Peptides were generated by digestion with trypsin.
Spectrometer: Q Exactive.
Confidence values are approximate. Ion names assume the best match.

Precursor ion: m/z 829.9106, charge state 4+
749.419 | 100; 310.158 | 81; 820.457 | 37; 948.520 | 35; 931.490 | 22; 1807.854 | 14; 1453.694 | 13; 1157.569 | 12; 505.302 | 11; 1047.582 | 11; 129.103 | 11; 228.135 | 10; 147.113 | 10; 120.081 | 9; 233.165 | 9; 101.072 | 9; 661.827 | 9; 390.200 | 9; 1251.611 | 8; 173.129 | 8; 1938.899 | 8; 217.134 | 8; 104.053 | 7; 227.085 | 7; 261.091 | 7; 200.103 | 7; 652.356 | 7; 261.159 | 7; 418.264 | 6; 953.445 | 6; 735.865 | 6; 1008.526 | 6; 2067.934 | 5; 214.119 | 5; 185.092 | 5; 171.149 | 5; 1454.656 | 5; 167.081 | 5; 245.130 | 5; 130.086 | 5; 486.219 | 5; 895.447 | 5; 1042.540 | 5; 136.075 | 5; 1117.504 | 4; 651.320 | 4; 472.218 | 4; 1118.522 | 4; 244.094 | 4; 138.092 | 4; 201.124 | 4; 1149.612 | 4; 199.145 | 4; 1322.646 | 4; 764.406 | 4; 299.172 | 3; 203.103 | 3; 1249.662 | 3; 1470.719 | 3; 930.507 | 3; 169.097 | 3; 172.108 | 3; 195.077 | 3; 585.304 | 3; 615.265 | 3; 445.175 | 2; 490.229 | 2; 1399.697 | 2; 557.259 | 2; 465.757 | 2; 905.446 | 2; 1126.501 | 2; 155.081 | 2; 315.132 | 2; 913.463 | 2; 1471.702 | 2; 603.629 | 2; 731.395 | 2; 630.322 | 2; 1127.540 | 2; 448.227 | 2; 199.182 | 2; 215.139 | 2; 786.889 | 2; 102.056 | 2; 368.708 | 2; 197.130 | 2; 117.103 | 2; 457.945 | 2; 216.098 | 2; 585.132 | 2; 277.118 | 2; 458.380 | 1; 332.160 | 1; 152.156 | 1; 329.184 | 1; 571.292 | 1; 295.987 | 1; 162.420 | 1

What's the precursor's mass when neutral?
3315.613 Da, found by subtracting 1.00728 from the m/z and multiplying the difference by 4.

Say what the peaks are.
147.113 = y1 +K, 418.264 = y4 +GTI, 505.302 = y5 +S, 652.356 = y6 +F, 749.419 = y7 +P, 820.457 = y8 +A, 948.520 = y9 +Q, 1047.582 = y10 +V, 1249.662 = y12 +TT, 214.119 = b2 +VN, 651.320 = b6, 764.406 = b7 +L, 895.447 = b8 +M, 448.227 = b8++, 1008.526 = b9 +I, 1251.611 = b11 +NE, 1322.646 = b12 +A, 661.827 = b12++, 1453.694 = b13 +M, 1807.854 = b14 +K[+226.0776], 1938.899 = b15 +M, 2067.934 = b16 +E, 129.103 = y1-H2O, 130.086 = y1-NH3, 201.124 = y4-NH3++, 731.395 = y7-H2O, 930.507 = y9-H2O, 931.490 = y9-NH3, 465.757 = y9-H2O++, 1126.501 = b18-H2O++, 169.097 = AP internal, 172.108 = QA-CO internal, 185.092 = TT-H2O internal, 197.130 = TI-H2O internal, 200.103 = QA internal, 203.103 = TT internal, 215.139 = TI internal, 216.098 = NE-CO internal, 217.134 = LM-CO internal, 228.135 = IN internal, 244.094 = NE internal, 245.130 = LM internal, 261.091 = ME internal, 299.172 = VQA internal, 315.132 = NEA internal, 329.184 = TVQ internal, 332.160 = PFS internal, 486.219 = MK[+226.0776] internal, 490.229 = PFSGT internal, 557.259 = AMK[+226.0776] internal, 615.265 = K[+226.0776]ME internal, 101.072 = Q immonium, 102.056 = E immonium, 104.053 = M immonium, 120.081 = F immonium

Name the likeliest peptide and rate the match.
VNKGDHLMINEAMK[+226.0776]METTVQAPFSGTIK
Estimated probability: 90%

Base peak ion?
Assignment for m/z 749.419: y7, i.e. the last 7 residues (PFSGTIK), charge 1+.

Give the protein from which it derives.
Pyruvate carboxylase (pyc, Q9KWU4), residues 1099 to 1126.

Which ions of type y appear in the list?
y1, y4, y5, y6, y7, y8, y9, y10 and y12.